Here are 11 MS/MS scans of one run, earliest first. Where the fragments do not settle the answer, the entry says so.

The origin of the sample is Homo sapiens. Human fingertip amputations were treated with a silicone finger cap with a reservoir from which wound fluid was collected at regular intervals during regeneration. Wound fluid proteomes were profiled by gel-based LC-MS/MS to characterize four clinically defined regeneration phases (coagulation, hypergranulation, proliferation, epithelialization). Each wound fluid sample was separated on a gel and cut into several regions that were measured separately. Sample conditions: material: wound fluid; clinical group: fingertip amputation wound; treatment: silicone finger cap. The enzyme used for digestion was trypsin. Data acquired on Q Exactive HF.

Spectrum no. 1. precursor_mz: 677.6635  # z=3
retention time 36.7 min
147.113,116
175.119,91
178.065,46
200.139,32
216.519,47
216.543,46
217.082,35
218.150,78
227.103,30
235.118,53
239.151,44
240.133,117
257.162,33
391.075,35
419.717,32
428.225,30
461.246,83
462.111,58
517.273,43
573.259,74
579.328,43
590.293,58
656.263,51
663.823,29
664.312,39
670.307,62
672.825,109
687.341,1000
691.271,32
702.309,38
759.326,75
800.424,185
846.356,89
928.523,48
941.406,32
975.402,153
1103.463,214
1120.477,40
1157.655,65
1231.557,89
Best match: (fo)-KATEDEGSEQKIPEATNR
P(correct): 45%
Alternatives: KAT(fo)EDEGSEQKIPEATNR, probability 40%
Ions assigned under the best match: 175.119 y1, 461.246 y4, 590.293 y5, 687.341 y6, 800.424 y7, 928.523 y8, 573.259 b5, 702.309 b6, 759.326 b7, 846.356 b8, 975.402 b9, 1103.463 b10, 1231.557 b11, 672.825 b12^2, 663.823 b12-H2O^2, 664.312 b12-NH3^2, 200.139 a2, 217.082 int. SE, 227.103 int. PE, 257.162 int. QK

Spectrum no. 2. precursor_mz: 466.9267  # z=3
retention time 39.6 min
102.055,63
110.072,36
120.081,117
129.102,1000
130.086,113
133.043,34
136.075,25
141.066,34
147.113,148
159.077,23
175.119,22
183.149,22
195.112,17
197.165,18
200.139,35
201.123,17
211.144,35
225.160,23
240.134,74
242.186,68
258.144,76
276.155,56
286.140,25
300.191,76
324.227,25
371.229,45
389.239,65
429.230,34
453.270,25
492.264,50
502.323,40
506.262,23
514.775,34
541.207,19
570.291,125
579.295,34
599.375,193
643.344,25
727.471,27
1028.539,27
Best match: LKEPPVDIC(cam)LSK
P(correct): 80%
Ions assigned: 147.113 y1, 1028.539 y9, 514.775 y9^2, 579.295 y10^2, 643.344 y11^2, 429.230 y11^3, 242.186 b2, 371.229 b3, 129.102 y1-H2O, 130.086 y1-NH3, 506.262 y9-NH3^2, 570.291 y10-H2O^2, 225.160 b2-NH3, 102.055 imm(E), 133.043 imm(C(cam))

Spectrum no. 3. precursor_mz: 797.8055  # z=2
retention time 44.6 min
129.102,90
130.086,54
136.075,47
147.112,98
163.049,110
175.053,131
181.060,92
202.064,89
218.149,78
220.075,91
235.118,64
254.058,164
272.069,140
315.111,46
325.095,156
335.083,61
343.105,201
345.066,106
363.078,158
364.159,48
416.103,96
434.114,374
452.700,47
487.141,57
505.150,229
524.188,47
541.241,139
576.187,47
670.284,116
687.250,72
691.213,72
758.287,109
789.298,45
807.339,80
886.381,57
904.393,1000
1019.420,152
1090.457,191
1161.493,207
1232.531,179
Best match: (ac)-C(cam)C(cam)AAADPHEC(cam)YAK
P(correct): 90%
PTMs: acetylation on the N-terminus, carbamidomethylation on C1, carbamidomethylation on C2 and carbamidomethylation on C10 | Order not shown by the fragments: C1-C2, C10-Y11
Ions assigned: 147.112 y1, 218.149 y2, 541.241 y4, 670.284 y5, 807.339 y6, 904.393 y7, 452.700 y7^2, 1019.420 y8, 1090.457 y9, 1161.493 y10, 1232.531 y11, 363.078 b2, 434.114 b3, 505.150 b4, 576.187 b5, 691.213 b6, 129.102 y1-H2O, 130.086 y1-NH3, 886.381 y7-H2O, 345.066 b2-H2O, 416.103 b3-H2O, 487.141 b4-H2O, 175.053 a1, 335.083 a2, 789.298 p-NH3^2, 235.118 int. PH, 364.159 int. PHE, 524.188 int. PHEC(cam), 687.250 int. PHEC(cam)Y, 758.287 int. PHEC(cam)YA, 136.075 imm(Y)

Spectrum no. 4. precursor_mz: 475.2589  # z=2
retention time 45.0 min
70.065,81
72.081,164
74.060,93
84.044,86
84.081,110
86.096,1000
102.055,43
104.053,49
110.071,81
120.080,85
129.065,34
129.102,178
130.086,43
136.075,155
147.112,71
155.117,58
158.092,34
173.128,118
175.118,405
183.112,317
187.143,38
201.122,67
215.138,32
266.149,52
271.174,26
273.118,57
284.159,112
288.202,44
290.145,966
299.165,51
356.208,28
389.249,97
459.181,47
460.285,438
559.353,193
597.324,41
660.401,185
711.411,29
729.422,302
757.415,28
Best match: (+26)-GGISGYTLR
P(correct): 35%
Ions assigned: 175.118 y1, 288.202 y2, 389.249 y3, 84.044 b1, 158.092 y1-NH3, 271.174 y2-NH3, 74.060 imm(T), 86.096 imm(L/I), 136.075 imm(Y)

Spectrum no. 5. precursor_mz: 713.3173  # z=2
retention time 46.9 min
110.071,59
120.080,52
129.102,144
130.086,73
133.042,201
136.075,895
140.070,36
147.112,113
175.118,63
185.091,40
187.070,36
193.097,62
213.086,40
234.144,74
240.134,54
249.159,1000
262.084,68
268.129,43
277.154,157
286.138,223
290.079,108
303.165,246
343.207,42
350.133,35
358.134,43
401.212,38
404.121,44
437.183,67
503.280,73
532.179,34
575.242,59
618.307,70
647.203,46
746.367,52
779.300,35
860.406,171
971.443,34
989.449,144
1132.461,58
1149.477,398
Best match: YIC(cam)ENQDSIS(-h2o)SK
P(correct): 85%
PTMs: carbamidomethylation on C3 and dehydration on S10 | Order not shown by the fragments: Y1-I2, S8-I9
Ions assigned: 147.112 y1, 234.144 y2, 303.165 y3, 503.280 y5, 618.307 y6, 746.367 y7, 860.406 y8, 989.449 y9, 1149.477 y10, 575.242 y10^2, 277.154 b2, 437.183 b3, 129.102 y1-H2O, 130.086 y1-NH3, 286.138 y3-NH3, 971.443 y9-H2O, 1132.461 y10-NH3, 249.159 a2, 262.084 int. C(cam)E-CO, 290.079 int. C(cam)E, 358.134 int. NQD, 404.121 int. C(cam)EN, 532.179 int. C(cam)ENQ, 133.042 imm(C(cam)), 136.075 imm(Y)

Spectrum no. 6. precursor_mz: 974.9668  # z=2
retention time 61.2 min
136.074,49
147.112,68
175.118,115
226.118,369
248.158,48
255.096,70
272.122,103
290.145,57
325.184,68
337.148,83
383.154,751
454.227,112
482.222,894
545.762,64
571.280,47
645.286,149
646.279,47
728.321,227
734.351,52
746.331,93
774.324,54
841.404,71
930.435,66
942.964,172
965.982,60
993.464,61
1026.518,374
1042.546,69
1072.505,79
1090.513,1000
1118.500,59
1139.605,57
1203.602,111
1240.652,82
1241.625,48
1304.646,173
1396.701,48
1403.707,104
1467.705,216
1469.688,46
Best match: (fo)-EPQVYTLPPSREEM(ox)TK
P(correct): 85%
PTMs: formylation on the N-terminus and oxidation on M14 | Order not shown by the fragments: E1-P2, P9-M14
Ions assigned: 147.112 y1, 248.158 y2, 993.464 y8, 1090.513 y9, 545.762 y9^2, 1203.602 y10, 1304.646 y11, 1467.705 y12, 734.351 y12^2, 255.096 b2, 383.154 b3, 482.222 b4, 645.286 b5, 746.331 b6, 1026.518 y9-CH4SO, 1072.505 y9-H2O, 1139.605 y10-CH4SO, 1240.652 y11-CH4SO, 1403.707 y12-CH4SO, 728.321 b6-H2O, 841.404 b7-H2O, 454.227 a4, 942.964 p-CH4SO^2, 226.118 int. PQ, 325.184 int. PQV, 136.074 imm(Y)

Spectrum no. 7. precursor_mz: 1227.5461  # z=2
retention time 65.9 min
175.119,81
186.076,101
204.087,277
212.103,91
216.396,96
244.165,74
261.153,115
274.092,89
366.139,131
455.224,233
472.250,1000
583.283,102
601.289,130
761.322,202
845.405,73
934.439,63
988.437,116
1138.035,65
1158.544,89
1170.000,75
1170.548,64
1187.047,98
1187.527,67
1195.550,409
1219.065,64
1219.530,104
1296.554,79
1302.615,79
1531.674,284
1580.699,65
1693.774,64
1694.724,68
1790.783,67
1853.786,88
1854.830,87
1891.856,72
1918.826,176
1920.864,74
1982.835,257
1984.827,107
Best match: DSSLC(cam)K(cam)LC(cam)MGSGLNLC(cam)EPNNK
P(correct): 25%
Alternatives: DSSLC(cam)KLC(cam)M(cam)GSGLNLC(cam)EPNNK, probability 15%
Ions assigned under the best match: 261.153 y2, 472.250 y4, 601.289 y5, 761.322 y6, 988.437 y8, 1158.544 y10, 1302.615 y12, 1891.856 y16, 1296.554 b11, 1580.699 b14, 1693.774 b15, 1853.786 b16, 1982.835 b17, 455.224 y4-NH3, 583.283 y5-H2O, 212.103 int. PN

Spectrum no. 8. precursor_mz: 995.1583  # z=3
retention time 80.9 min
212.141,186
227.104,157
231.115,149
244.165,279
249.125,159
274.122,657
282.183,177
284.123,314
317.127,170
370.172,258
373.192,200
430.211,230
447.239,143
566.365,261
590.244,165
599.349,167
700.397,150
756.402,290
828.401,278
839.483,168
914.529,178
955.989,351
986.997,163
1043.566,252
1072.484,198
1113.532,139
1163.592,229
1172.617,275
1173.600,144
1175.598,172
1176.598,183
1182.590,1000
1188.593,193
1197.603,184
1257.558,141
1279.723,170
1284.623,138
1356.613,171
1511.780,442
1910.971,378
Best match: IC(cam)VGC(cam)PRDIPTNSPELEETLTHTITK selected as M+2
P(correct): 90%
PTMs: carbamidomethylation on C2 and carbamidomethylation on C5 | Order not shown by the fragments: I1-C2, P6-I9, P10-S13, P14-L16, T19-L20, H22-K26
Ions assigned: 599.349 y5, 700.397 y6, 914.529 y8, 1043.566 y9, 1172.617 y10, 1511.780 y13, 756.402 y13^2, 1910.971 y17, 955.989 y17^2, 274.122 b2, 373.192 b3, 430.211 b4, 590.244 b5, 317.127 int. C(cam)VG

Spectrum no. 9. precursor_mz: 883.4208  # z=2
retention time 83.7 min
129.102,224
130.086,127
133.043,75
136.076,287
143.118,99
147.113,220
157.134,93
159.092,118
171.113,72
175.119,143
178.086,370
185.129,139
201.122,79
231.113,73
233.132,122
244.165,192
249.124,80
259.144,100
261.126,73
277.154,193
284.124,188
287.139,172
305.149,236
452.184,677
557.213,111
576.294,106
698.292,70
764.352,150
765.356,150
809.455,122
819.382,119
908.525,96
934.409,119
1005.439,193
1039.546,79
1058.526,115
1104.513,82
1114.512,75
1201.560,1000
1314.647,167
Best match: (ac)-YVM(ox)LPVADQDQC(cam)IR
P(correct): 85%
PTMs: acetylation on the N-terminus, oxidation on M3 and carbamidomethylation on C12 | Order not shown by the fragments: Y1-V2, Q9-D10, Q11-I13
Ions assigned: 175.119 y1, 576.294 y4, 819.382 y6, 934.409 y7, 1005.439 y8, 1104.513 y9, 1201.560 y10, 1314.647 y11, 305.149 b2, 452.184 b3, 287.139 b2-H2O, 178.086 a1, 277.154 a2, 143.118 int. VA-CO, 171.113 int. VA, 233.132 int. M(ox)L-CO, 261.126 int. M(ox)L, 133.043 imm(C(cam)), 136.076 imm(Y)

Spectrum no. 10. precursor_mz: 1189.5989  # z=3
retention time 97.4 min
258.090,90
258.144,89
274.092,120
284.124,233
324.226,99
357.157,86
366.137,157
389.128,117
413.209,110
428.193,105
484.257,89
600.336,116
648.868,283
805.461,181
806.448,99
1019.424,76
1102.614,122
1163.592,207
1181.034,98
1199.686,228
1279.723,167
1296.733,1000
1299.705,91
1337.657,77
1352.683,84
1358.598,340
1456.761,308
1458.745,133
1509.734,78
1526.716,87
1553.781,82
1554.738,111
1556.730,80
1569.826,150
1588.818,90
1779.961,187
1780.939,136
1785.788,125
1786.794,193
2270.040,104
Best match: C(cam)TEEGK(carb)WSPELPVC(cam)APIIC(cam)PPPSIPTFATLR
P(correct): 25%
Alternatives: (carb)-C(cam)TEEGKWSPELPVC(cam)APIIC(cam)PPPSIPTFATLR, probability 5%
Ions assigned under the best match: 805.461 y7, 1102.614 y10, 1199.686 y11, 600.336 y11^2, 1296.733 y12, 648.868 y12^2, 1456.761 y13, 1569.826 y14, 1779.961 y16, 1588.818 y28^2, 1556.730 b13, 1279.723 y12-NH3, 366.137 b6-NH3^2, 258.090 int. C(cam)P, 324.226 int. PII, 357.157 int. PVC(cam), 428.193 int. PVC(cam)A, 484.257 int. PIIC(cam)

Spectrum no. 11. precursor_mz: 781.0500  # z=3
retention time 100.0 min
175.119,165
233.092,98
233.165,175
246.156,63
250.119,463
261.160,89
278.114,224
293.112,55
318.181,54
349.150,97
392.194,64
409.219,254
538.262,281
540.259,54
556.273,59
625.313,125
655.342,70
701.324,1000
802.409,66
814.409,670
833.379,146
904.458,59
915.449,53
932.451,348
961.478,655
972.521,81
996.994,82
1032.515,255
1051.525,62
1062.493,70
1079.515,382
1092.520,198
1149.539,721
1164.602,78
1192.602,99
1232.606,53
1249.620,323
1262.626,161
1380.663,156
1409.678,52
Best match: TTSGGLSTTISSVGGTGTTGQSPER selected as M+2
P(correct): 55%
Ions assigned: 175.119 y1, 932.451 y9, 996.994 y21^2, 1192.602 b13, 1249.620 b14, 1164.602 a13